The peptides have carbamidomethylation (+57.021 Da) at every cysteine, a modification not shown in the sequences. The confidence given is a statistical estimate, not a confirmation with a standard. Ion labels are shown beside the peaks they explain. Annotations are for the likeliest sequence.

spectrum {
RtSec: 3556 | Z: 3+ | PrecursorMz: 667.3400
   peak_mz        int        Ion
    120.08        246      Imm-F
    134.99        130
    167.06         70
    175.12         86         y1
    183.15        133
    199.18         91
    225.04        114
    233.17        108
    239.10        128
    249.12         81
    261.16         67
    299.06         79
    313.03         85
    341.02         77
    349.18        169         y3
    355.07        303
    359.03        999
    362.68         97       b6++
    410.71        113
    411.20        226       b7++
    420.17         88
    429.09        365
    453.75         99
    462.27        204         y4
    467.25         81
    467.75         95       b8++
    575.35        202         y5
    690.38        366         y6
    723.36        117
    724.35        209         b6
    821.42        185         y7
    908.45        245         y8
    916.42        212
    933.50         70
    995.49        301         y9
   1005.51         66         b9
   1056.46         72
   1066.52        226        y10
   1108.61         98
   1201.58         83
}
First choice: PVN[+0.9840]HQFPLASSMDLLSSR
ID confidence: weak, 60%
Could also be: PVNHQ[+0.9840]FPLASSMDLLSSR [very weak, 35%]
Too few site-determining ions to place the modification firmly.
From protein: Breast cancer anti-estrogen resistance protein 3 (BCAR3, O75815) | Species: Homo sapiens

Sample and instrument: The sample was taken from Homo sapiens. The fragmentation method was HCD.